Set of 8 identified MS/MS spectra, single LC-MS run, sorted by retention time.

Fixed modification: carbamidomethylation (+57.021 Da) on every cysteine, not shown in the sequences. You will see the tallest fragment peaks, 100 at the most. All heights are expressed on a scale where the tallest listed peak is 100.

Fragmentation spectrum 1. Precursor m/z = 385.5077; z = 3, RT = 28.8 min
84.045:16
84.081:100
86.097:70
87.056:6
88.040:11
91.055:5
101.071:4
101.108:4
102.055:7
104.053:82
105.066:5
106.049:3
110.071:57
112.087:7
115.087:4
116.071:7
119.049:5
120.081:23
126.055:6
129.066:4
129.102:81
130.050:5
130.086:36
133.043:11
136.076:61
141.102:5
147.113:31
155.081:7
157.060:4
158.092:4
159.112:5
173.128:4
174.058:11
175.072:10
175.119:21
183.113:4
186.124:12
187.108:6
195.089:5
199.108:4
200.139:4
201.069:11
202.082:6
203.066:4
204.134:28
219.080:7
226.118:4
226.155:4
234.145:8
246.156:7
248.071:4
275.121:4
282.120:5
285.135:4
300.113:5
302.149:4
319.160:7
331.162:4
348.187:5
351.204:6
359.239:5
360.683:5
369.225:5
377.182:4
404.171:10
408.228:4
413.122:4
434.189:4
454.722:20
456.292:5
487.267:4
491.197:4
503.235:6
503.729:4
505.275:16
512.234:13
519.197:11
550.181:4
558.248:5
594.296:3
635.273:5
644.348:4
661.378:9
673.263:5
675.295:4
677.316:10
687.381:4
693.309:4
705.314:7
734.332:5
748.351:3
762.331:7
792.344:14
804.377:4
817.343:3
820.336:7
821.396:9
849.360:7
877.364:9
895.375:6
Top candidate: MDSCRPGFGK, confident
PTMs: only the fixed ones
Explained intensity: 49%
Cleavages seen: 9 of 9
Taxon: Ovis aries
Precursor neutral mass: 1153.501 Da
Fragment annotation: 147.113: y1 +K | 204.134: y2 +G | 351.204: y3 +F | 408.228: y4 +G | 505.275: y5 +P | 661.378: y6 +R | 821.396: y7 +C | 454.722: y8²⁺ +S | 512.234: y9²⁺ +D | 129.102: y1-H2O | 130.086: y1-NH3 | 186.124: y2-H2O | 187.108: y2-NH3 | 644.348: y6-NH3 | 804.377: y7-NH3 | 503.235: y9-H2O²⁺ | 503.729: y9-NH3²⁺ | 219.080: a2 | 302.149: internal PGF | 404.171: internal SCR | 519.197: internal DSCR | 84.081: imm. K-NH3 | 88.040: imm. D | 101.108: imm. K | 104.053: imm. M | 112.087: imm. R-NH3 | 120.081: imm. F | 133.043: imm. C(cam)

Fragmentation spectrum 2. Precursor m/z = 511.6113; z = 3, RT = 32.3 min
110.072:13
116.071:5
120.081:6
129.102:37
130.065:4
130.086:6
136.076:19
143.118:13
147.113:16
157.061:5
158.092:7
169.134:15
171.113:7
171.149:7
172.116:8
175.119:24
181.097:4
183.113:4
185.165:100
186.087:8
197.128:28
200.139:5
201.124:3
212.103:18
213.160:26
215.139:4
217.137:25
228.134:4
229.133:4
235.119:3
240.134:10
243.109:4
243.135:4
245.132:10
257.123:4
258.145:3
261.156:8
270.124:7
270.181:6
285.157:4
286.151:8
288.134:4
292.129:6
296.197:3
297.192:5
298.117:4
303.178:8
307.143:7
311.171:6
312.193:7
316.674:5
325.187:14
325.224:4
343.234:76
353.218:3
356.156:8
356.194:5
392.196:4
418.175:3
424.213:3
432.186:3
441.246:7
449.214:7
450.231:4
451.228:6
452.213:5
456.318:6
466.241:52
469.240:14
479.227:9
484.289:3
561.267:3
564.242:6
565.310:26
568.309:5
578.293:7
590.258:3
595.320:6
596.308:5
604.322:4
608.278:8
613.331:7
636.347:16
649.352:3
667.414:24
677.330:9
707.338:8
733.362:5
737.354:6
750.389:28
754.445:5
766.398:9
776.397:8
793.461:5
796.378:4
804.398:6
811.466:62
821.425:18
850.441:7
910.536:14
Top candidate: EKLNQVANAVYQR, confident
PTMs: none
Explained intensity: 32%
Cleavages seen: 9 of 12
Precursor neutral mass: 1531.812 Da
Fragment annotation: 175.119: y1 +R | 303.178: y2 +Q | 466.241: y3 +Y | 565.310: y4 +V | 636.347: y5 +A | 750.389: y6 +N | 821.425: y7 +A | 258.145: b2 +EK | 613.331: b5 +LNQ | 158.092: y1-NH3 | 286.151: y2-NH3 | 449.214: y3-NH3 | 733.362: y6-NH3 | 804.398: y7-NH3 | 240.134: b2-H2O | 353.218: b3-H2O | 595.320: b5-H2O | 596.308: b5-NH3 | 343.234: a3 | 257.123: internal ANA | 285.157: internal VAN | 356.194: internal LNQ | 484.289: internal KLNQ | 136.076: imm. Y
Looks chimeric with: IVGSPNIPVK, charge 2, m/z 512.31; its peaks: 147.113: y1 | 213.160: b2 | 270.181: b3 | 456.318: y4 | 568.309: b6 | 667.414: y6 | 754.445: y7 | 811.466: y8 | 910.536: y9

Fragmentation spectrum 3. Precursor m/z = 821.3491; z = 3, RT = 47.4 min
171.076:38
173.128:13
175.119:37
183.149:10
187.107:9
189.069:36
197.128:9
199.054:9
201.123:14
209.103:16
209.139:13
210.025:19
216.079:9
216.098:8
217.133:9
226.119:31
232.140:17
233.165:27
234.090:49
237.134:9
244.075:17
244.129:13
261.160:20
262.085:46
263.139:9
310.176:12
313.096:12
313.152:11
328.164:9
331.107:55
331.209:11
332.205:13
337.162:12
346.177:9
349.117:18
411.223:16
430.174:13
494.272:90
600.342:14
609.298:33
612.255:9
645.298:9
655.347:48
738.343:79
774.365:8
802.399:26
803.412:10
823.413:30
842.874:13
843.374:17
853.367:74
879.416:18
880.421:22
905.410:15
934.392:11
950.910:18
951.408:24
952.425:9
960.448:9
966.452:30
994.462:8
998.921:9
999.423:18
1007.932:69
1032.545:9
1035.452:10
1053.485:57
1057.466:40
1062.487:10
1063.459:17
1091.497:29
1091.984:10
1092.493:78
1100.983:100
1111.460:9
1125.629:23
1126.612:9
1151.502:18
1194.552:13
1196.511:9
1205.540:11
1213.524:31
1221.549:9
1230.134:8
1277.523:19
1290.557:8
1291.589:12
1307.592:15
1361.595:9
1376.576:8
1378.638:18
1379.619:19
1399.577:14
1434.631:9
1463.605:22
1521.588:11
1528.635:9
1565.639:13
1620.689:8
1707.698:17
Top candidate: CTSVNSEREWCSLDEDYVGR, confident
PTMs: only the fixed ones
Explained intensity: 50%
Cleavages seen: 17 of 19
Precursor neutral mass: 2461.025 Da
Fragment annotation: 175.119: y1 +R | 232.140: y2 +G | 331.209: y3 +V | 494.272: y4 +Y | 609.298: y5 +D | 738.343: y6 +E | 853.367: y7 +D | 966.452: y8 +L | 1053.485: y9 +S | 1213.524: y10 +C | 1528.635: y12 +EW | 842.874: y13²⁺ +R | 950.910: y15²⁺ +SE | 1007.932: y16²⁺ +N | 1057.466: y17²⁺ +V | 1100.983: y18²⁺ +S | 1151.502: y19²⁺ +T | 262.085: b2 +CT | 349.117: b3 +S | 998.921: y16-H2O²⁺ | 999.423: y16-NH3²⁺ | 1091.984: y18-H2O²⁺ | 244.075: b2-H2O | 331.107: b3-H2O | 430.174: b4-H2O | 234.090: a2 | 173.128: internal SL-CO | 187.107: internal SV | 201.123: internal SL | 263.139: internal YV | 843.374: y13²⁺ isotope | 951.408: y15²⁺ isotope

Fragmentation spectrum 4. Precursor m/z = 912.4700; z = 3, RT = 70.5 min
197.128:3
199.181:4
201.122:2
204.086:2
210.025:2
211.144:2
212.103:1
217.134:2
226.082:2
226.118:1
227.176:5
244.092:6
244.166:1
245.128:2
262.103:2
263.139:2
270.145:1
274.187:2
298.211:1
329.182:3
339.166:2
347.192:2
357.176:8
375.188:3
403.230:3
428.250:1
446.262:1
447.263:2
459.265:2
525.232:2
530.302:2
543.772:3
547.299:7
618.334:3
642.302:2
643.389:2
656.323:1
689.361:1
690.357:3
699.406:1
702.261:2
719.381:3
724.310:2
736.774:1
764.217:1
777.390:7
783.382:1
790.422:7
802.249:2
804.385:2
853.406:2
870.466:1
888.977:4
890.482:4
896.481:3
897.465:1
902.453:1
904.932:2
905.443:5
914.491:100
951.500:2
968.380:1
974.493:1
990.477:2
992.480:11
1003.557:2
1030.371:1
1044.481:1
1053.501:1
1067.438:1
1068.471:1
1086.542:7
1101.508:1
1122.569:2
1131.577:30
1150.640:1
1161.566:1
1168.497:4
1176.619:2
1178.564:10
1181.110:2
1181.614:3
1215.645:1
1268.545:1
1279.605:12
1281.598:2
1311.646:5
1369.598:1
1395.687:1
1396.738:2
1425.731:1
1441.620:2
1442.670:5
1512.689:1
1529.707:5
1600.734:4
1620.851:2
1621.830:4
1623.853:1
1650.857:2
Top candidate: SSSLVPSWDRPVLPGAPGCELAGGVAR, probable
PTMs: only the fixed ones
Explained intensity: 21%
Cleavages seen: 10 of 26
Taxon: Ovis aries
Precursor neutral mass: 2734.388 Da
Fragment annotation: 459.265: y5 | 530.302: y6 +A | 643.389: y7 +L | 1086.542: y11 | 543.772: y11²⁺ | 656.323: y14²⁺ +PGA | 1620.851: y17 +PVL | 888.977: y18²⁺ +R | 1131.577: y22²⁺ | 1181.110: y23²⁺ +V | 262.103: b3 +SSS | 375.188: b4 +L | 1122.569: y22-H2O²⁺ | 244.092: b3-H2O | 357.176: b4-H2O | 347.192: a4 | 226.118: internal PGA | 642.302: internal PSWDR | 1181.614: y23²⁺ isotope

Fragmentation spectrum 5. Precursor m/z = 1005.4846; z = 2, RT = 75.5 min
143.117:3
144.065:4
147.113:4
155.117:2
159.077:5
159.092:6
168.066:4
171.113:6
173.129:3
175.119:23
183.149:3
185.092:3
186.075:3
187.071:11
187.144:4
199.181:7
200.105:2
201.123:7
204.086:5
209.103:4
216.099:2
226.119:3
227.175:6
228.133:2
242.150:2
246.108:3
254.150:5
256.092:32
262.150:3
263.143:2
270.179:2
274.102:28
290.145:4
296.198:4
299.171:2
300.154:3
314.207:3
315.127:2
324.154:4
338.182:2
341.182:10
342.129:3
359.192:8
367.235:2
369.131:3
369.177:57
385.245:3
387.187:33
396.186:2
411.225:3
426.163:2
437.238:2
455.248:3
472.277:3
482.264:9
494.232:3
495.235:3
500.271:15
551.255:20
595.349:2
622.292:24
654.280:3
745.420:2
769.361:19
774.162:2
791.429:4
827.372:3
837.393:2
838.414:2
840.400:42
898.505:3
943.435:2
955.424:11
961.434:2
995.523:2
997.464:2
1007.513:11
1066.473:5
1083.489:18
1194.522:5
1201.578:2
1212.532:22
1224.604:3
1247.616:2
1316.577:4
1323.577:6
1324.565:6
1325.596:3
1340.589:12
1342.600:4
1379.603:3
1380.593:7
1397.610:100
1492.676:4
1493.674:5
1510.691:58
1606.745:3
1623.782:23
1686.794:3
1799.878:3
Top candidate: DASIILGQEQDAFAGGFDR, confident
PTMs: none
Explained intensity: 77%
Cleavages seen: 16 of 18
Precursor neutral mass: 2008.955 Da
Fragment annotation: 175.119: y1 +R | 290.145: y2 +D | 494.232: y4 +GF | 551.255: y5 +G | 622.292: y6 +A | 769.361: y7 +F | 840.400: y8 +A | 955.424: y9 +D | 1083.489: y10 +Q | 1212.532: y11 +E | 1340.589: y12 +Q | 1397.610: y13 +G | 1510.691: y14 +L | 1623.782: y15 +I | 187.071: b2 +DA | 274.102: b3 +S | 387.187: b4 +I | 500.271: b5 +I | 1194.522: y11-H2O | 1379.603: y13-H2O | 1380.593: y13-NH3 | 1492.676: y14-H2O | 1493.674: y14-NH3 | 1606.745: y15-NH3 | 256.092: b3-H2O | 369.177: b4-H2O | 482.264: b5-H2O | 595.349: b6-H2O | 159.077: a2 | 246.108: a3 | 359.192: a4 | 472.277: a5 | 143.117: internal LG-CO | 171.113: internal LG | 173.129: internal SI-CO | 199.181: internal II-CO | 201.123: internal SI | 227.175: internal II | 296.198: internal SII-H2O | 299.171: internal LGQ | 314.207: internal SII | 315.127: internal GQE | 385.245: internal ASII

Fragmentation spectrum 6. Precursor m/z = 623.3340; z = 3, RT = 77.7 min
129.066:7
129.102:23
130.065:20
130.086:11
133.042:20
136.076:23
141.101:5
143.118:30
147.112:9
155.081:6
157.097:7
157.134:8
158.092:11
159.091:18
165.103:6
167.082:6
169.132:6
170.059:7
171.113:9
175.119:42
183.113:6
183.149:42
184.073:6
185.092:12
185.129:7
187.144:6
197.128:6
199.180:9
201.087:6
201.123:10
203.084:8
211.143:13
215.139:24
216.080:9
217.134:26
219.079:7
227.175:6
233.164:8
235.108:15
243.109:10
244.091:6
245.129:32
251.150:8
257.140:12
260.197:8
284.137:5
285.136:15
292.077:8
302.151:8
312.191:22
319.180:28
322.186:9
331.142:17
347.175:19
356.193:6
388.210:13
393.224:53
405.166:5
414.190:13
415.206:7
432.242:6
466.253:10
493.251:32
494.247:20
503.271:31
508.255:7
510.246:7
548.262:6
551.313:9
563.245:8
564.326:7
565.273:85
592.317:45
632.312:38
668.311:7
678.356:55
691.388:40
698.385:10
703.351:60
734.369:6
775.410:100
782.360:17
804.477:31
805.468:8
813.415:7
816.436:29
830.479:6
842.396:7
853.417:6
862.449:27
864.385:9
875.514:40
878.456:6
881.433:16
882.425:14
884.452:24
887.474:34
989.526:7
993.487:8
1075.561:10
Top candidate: NQLHVVLAMSPIGDAFR, confident
PTMs: none
Explained intensity: 38%
Cleavages seen: 15 of 16
Precursor neutral mass: 1866.980 Da
Fragment annotation: 175.119: y1 +R | 322.186: y2 +F | 393.224: y3 +A | 508.255: y4 +D | 565.273: y5 +G | 678.356: y6 +I | 775.410: y7 +P | 388.210: y7²⁺ | 862.449: y8 +S | 993.487: y9 +M | 243.109: b2 +NQ | 356.193: b3 +L | 493.251: b4 +H | 592.317: b5 +V | 691.388: b6 +V | 804.477: b7 +L | 875.514: b8 +A | 158.092: y1-NH3 | 989.526: b9-NH3 | 1075.561: b10-H2O | 564.326: a5 | 244.091: internal GDA
Looks chimeric with: AVCMLSNTTAIAEAWAR, charge 3, m/z 622.31; its peaks: 171.113: b2 | 331.142: b3 | 503.271: y4 | 632.312: y5 | 703.351: y6 | 816.436: y7 | 887.474: y8

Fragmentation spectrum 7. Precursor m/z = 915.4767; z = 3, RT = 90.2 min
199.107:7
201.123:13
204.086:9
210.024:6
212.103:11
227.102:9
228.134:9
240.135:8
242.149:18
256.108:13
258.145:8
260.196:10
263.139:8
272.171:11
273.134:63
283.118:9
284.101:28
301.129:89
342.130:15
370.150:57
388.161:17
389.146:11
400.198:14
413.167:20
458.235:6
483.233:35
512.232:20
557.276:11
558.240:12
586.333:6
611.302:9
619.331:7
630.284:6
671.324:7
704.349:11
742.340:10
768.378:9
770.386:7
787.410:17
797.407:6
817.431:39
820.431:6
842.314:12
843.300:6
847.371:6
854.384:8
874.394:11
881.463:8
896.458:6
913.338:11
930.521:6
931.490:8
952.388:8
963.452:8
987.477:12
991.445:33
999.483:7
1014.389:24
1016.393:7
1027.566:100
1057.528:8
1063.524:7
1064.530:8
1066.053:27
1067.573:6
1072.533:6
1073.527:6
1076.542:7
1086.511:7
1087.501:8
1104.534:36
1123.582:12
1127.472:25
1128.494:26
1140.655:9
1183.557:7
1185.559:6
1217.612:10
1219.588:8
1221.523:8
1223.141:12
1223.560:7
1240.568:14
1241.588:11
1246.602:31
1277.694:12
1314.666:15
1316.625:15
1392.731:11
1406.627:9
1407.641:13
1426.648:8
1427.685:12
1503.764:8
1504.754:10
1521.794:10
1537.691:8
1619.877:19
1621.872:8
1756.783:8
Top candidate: NWSLLPEDAVVQDHIPLPTTEELK, confident
PTMs: none
Explained intensity: 44%
Cleavages seen: 12 of 23
Precursor neutral mass: 2743.408 Da
Fragment annotation: 260.196: y2 +LK | 619.331: y5 +TEE | 817.431: y7 +PT | 930.521: y8 +L | 1027.566: y9 +P | 1140.655: y10 +I | 1277.694: y11 +H | 1392.731: y12 +D | 1619.877: y14 +VQ | 1066.053: y19²⁺ | 301.129: b2 +NW | 388.161: b3 +S | 1503.764: y13-NH3 | 1057.528: y19-NH3²⁺ | 283.118: b2-H2O | 284.101: b2-NH3 | 370.150: b3-H2O | 483.233: b4-H2O | 273.134: a2 | 342.130: internal PED | 413.167: internal PEDA | 512.232: internal PEDAV | 558.240: internal PTTEE | 611.302: internal PEDAVV | 671.324: internal PTTEEL

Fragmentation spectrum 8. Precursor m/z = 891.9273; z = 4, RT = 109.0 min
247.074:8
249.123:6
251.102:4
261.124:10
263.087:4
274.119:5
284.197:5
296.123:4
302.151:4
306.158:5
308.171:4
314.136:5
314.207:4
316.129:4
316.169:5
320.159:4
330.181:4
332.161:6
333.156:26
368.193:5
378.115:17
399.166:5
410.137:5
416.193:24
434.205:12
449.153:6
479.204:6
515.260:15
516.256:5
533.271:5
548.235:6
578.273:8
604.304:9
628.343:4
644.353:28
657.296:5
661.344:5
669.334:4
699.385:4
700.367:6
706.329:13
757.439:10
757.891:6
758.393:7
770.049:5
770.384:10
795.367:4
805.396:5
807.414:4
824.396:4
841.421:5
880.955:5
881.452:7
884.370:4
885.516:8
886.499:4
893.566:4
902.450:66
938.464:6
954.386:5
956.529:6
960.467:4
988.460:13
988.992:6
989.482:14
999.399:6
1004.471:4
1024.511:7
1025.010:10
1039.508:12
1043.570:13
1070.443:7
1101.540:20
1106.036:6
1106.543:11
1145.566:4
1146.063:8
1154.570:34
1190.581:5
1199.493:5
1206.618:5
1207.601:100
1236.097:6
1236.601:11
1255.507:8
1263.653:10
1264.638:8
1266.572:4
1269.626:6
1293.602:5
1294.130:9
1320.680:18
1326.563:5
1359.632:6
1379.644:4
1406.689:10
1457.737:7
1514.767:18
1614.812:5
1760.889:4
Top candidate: NAFTVLAMMDYPYATDFVGHLPAHPVQVGCSR, confident
PTMs: only the fixed ones
Explained intensity: 68%
Cleavages seen: 22 of 31
Precursor neutral mass: 3563.680 Da
Fragment annotation: 479.204: y4 | 578.273: y5 +V | 706.329: y6 +Q | 805.396: y7 +V | 902.450: y8 +P | 1039.508: y9 +H | 1207.601: y11 +PA | 604.304: y11²⁺ | 1320.680: y12 +L | 1457.737: y13 +H | 1514.767: y14 +G | 757.891: y14²⁺ | 807.414: y15²⁺ +V | 1760.889: y16 +F | 880.955: y16²⁺ | 938.464: y17²⁺ +D | 988.992: y18²⁺ +T | 1024.511: y19²⁺ +A | 1106.036: y20²⁺ +Y | 1154.570: y21²⁺ +P | 770.049: y21³⁺ | 1236.097: y22²⁺ +Y | 824.396: y22³⁺ | 1293.602: y23²⁺ +D | 333.156: b3 +NAF | 434.205: b4 +T | 533.271: b5 +V | 1190.581: y11-NH3 | 1145.566: y21-H2O²⁺ | 1146.063: y21-NH3²⁺ | 316.129: b3-NH3 | 416.193: b4-H2O | 515.260: b5-H2O | 628.343: b6-H2O | 699.385: b7-H2O | 700.367: b7-NH3 | 247.074: internal MD | 249.123: internal FT | 261.124: internal YP | 263.087: internal MM | 284.197: internal VLA | 302.151: internal AFT-H2O | 306.158: internal PAH | 308.171: internal GHL | 314.207: internal TVL | 316.169: internal LAM | 320.159: internal AFT | 332.161: internal PYA | 378.115: internal MMD | 410.137: internal MDY | 449.153: internal AMMD | 548.235: internal PYATD | 758.393: y14²⁺ isotope | 770.384: y21³⁺ isotope | 881.452: y16²⁺ isotope | 1025.010: y19²⁺ isotope | 1106.543: y20²⁺ isotope | 1236.601: y22²⁺ isotope

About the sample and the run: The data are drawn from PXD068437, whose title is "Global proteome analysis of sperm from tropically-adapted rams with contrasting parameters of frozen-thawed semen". Species sampled: Ovis aries. Label-free shotgun proteomics of sperm from tropically adapted hair rams classified as high or low semen freezability based on the loss of post-thaw motility. Each ram contributed two pooled sperm samples, from odd- and even-numbered collection days, each run in technical duplicate. The aim was to find proteins linked to sperm cryotolerance. Experimental condition: strain: hair sheep. Enzyme used for proteolysis: trypsin. Instrument | Q Exactive Plus.